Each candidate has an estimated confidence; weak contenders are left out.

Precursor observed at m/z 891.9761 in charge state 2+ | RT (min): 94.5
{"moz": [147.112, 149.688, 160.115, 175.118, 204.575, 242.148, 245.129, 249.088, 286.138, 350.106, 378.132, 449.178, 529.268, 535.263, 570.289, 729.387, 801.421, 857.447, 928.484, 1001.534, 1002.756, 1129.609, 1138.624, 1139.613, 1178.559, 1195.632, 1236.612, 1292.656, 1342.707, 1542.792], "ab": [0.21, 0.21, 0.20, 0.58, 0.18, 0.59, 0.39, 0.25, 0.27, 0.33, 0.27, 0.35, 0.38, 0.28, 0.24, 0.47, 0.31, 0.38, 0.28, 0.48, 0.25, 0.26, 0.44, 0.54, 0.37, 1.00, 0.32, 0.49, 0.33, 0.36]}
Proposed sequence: IQAQFGPLAQLSPQER
Assignment confidence: almost certain, 99%
Mods: none | Error: -2.7 ppm | From protein: Signal transducer and activator of transcription 5B (STAT5B, P51692) | Residues: 182-197 | Taxon: Homo sapiens
Peak annotations: y1 (175.118), b2 (242.148), y4 (529.268), y6 (729.387), y7 (857.447), y8 (928.484), y10 (1138.624), y11 (1195.632), y12 (1342.707)

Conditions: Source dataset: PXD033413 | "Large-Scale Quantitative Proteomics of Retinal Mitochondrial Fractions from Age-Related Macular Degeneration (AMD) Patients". The sample derives from Homo sapiens. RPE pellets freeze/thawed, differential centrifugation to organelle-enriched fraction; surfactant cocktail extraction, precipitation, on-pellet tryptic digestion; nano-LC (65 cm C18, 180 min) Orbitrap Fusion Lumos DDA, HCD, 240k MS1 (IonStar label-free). Recorded for this sample: material: retinal pigment epithelium, organelle-enriched fraction; clinical group: no AMD (Minnesota Grading System stage 1). The proteins had been digested by trypsin. Data acquired on Orbitrap Fusion Lumos.